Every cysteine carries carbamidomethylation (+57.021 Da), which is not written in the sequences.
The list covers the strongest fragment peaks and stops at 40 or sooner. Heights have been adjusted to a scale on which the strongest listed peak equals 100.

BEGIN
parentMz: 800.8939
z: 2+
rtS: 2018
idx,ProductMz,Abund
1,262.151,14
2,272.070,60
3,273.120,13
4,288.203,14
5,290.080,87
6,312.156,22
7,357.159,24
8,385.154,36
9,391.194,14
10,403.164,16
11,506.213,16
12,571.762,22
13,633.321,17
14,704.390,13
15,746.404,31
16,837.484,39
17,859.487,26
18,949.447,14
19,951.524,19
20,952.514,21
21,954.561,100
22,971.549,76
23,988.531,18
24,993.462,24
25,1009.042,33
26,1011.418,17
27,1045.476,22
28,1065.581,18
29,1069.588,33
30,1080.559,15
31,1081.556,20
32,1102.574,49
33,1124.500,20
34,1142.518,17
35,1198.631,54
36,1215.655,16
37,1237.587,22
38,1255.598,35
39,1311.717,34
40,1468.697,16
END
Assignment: ECIEDPERLLLDV
Chance of being right: 0.99
Formula: C68H113N17O25S
Calculated monoisotopic mass: 1599.7814 Da
Cleavages seen: 6 of 12
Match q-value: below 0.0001
Order not fixed by the main ion series: E1-C2, P6-L9, L11-V13
Explained peaks: 954.561 (y8), 1069.588 (y9), 1198.631 (y10), 1311.717 (y11), 290.080 (b2), 403.164 (b3), 1142.518 (b9), 571.762 (b9^2+), 1255.598 (b10), 272.070 (b2-H2O), 385.154 (b3-H2O), 1011.418 (b8-H2O), 506.213 (b8-H2O^2+), 1124.500 (b9-H2O), 1237.587 (b10-H2O)

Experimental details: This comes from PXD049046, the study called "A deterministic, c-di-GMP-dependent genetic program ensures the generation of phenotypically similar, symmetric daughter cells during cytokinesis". The sample originates from Myxococcus xanthus. Experimental condition: material: cells; treatment: biotin 100 µM and cephalexin 35 µg/ml; time: 4 h; medium: 1% CTT liquid medium; extract: streptavidin enrichment of biotinylated proteins, on-bead tryptic digest. Cleaved with trypsin. Data were collected with HCD fragmentation on Orbitrap Exploris 480.